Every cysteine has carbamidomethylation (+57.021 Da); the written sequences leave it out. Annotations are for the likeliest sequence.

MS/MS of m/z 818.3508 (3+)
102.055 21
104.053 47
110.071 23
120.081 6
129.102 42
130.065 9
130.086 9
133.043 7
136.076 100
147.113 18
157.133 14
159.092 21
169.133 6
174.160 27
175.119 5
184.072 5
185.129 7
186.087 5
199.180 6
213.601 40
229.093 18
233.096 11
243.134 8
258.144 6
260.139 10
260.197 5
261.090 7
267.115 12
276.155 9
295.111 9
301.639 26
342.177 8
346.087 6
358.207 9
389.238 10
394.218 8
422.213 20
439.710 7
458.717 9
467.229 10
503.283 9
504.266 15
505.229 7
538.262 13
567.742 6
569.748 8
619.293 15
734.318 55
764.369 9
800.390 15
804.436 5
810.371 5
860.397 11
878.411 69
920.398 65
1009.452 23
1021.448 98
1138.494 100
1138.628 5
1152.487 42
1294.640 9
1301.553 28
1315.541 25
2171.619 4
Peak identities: 136.08: immonium Y | 1138.49: b11 | 1021.45: y8 | 878.41: b9 | 920.40: y7 | 734.32: y6 | 104.05: immonium M | 129.10: y1-H2O | 1152.49: y9 | 1301.55: b12 | 301.64: y5-NH3++ | 1315.54: y10 | 110.07: immonium H | 1009.45: b10 | 102.06: immonium E | 159.09: immonium W | 422.21: b4 | 147.11: y1 | 504.27: y4 | 619.29: y5 | 267.12: internal YM-CO | 233.10: internal MT | 860.40: b9-H2O | 260.14: b5++ | 389.24: y3 | 295.11: internal YM | 276.16: y2 | 130.09: y1-NH3 | 764.37: b8 | 569.75: b11++ | 394.22: a4 | 243.13: internal LE | 261.09: internal ME | 439.71: b9++ | 505.23: b10++ | 346.09: internal DDD | 567.74: y9-H2O++ | 258.14: y2-H2O | 186.09: b2
Best hit: GQVHPSASNMEYMTWDDDLEK
Confidence in the match: confident
Monoisotopic mass: 2452.0311 Da | Explained intensity: 80% | Bond coverage: 16 of 20 | Protein: LCCL domain-containing protein (XELAEV_18022646mg, A0A974D3H8)

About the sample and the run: Species: Xenopus laevis. Digestion protease: trypsin. Instrument | Q Exactive HF-X. Fragment m/z values are singly charged equivalents where a charge could be assigned, and as recorded otherwise.